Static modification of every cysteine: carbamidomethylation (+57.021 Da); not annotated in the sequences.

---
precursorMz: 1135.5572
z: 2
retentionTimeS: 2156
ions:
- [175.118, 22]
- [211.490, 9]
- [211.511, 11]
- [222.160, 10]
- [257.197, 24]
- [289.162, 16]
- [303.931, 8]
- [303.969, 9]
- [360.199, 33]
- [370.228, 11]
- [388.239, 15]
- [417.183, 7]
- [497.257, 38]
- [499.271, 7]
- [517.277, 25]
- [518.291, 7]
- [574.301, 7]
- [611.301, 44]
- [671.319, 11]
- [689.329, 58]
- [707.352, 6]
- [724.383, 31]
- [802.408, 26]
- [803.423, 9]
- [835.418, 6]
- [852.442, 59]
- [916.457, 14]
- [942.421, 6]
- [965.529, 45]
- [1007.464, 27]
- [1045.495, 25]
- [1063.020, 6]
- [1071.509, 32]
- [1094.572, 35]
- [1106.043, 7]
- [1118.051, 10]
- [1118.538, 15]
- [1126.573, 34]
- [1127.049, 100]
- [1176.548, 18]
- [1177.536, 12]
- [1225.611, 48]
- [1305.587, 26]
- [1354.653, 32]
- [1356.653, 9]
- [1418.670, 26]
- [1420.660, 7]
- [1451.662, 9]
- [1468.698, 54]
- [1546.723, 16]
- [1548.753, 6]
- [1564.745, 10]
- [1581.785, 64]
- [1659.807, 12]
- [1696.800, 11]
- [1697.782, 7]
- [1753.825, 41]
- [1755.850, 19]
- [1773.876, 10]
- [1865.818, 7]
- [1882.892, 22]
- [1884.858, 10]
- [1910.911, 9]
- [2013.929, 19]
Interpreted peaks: y1 at 175.118, y2 at 289.162, y3 at 360.199, y4 at 497.257, y5 at 611.301, y6 at 724.383, y7 at 852.442, y8 at 965.529, y9 at 1094.572, y10 at 1225.611, y11 at 1354.653, y12 at 1468.698, y13 at 1581.785, y14 at 1696.800, y15 at 1753.825, y16 at 1882.892, y17 at 2013.929, y17²⁺ at 1007.464, y18²⁺ at 1071.509, b2 at 257.197, b3 at 388.239, b4 at 517.277, b5 at 574.301, b6 at 689.329, b7 at 802.408, b8 at 916.457, b9 at 1045.495, b10 at 1176.548, b11 at 1305.587, b12 at 1418.670, b13 at 1546.723, b14 at 1659.807, b16 at 1910.911, y6-NH3 at 707.352, y7-NH3 at 835.418, y12-NH3 at 1451.662, y13-NH3 at 1564.745, b3-H2O at 370.228, b4-H2O at 499.271, b6-H2O at 671.319, b15-H2O at 1755.850, prec-NH3²⁺ at 1127.049
Rank 1: KKMEGDLNEMEIQLNHANR (prob. 0.99)
Modifications: none; Monoisotopic mass: 2269.0943 Da; Share of listed intensity explained: 84%; Bond coverage: 18 of 18; Neutral mass: 2269.100 Da; Order not fixed by the main ion series: none

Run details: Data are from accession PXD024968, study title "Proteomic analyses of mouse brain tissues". Sample source (organism): Mus musculus. Protease used: trypsin. The peptide ions were fragmented by HCD; the mass spectrometer was Q Exactive HF.